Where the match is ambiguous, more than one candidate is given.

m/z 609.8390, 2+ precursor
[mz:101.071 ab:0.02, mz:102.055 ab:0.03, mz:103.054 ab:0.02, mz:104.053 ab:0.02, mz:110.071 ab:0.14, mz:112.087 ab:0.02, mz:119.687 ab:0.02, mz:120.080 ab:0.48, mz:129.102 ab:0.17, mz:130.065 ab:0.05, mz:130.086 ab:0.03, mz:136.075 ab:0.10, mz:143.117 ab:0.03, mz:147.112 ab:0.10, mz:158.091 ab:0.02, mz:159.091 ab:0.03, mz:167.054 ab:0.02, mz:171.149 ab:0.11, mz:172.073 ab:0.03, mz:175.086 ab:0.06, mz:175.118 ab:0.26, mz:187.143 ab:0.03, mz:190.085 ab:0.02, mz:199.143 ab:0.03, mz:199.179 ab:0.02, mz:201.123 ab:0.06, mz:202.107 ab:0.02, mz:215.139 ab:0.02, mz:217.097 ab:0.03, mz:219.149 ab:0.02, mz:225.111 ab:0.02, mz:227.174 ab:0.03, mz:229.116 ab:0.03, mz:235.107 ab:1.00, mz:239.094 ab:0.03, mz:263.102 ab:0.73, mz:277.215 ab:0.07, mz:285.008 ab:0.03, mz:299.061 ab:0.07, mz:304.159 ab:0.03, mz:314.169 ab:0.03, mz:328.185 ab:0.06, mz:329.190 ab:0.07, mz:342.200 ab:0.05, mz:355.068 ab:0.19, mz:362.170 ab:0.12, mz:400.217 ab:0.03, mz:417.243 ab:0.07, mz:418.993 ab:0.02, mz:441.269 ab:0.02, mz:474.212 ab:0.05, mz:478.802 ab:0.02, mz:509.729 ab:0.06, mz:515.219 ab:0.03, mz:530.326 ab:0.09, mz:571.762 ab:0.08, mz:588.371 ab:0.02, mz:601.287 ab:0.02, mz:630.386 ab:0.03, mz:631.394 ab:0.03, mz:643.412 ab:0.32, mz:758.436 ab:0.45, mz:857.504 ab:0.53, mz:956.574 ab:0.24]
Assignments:
- 175.118: y1
- 304.159: y2
- 417.243: y3
- 530.326: y4
- 643.412: y5
- 758.436: y6
- 857.504: y7
- 956.574: y8
- 263.102: b2
- 362.170: b3
- 158.091: y1-NH3
- 400.217: y3-NH3
- 235.107: a2
- 171.149: internal VV-CO
- 199.143: internal VV
- 199.179: internal LL-CO
- 201.123: internal DL-CO
- 227.174: internal LL
- 229.116: internal DL
- 314.169: internal VVD
- 328.185: internal VDL
- 342.200: internal DLL
- 441.269: internal VDLL
- 102.055: E immonium
- 112.087: R-NH3 immonium
- 120.080: F immonium
Candidate: DFVVDLLLER
P(correct): 0.99
PTMs: none | Chemical formula: C56H91N13O17 | Precursor error: -1.8 ppm | Bonds covered: 8 of 9 | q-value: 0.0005 | Taxon: Drosophila melanogaster | Neutral mass: 1217.663 Da | Residues the ladder does not order: D1-F2

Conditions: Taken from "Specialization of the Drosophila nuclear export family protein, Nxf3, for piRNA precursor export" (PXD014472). The sample comes from Drosophila melanogaster. Recorded for this sample: strain: w1118; material: ovary; genotype: wild type (control); time: 3-5 days old; treatment: Nxf3 immunoprecipitation; extract: anti-Nxf3 immunoprecipitate, on-bead trypsin digest. Proteins were digested with trypsin. The measurements used Q Exactive HF as the mass spectrometer and HCD for fragmentation.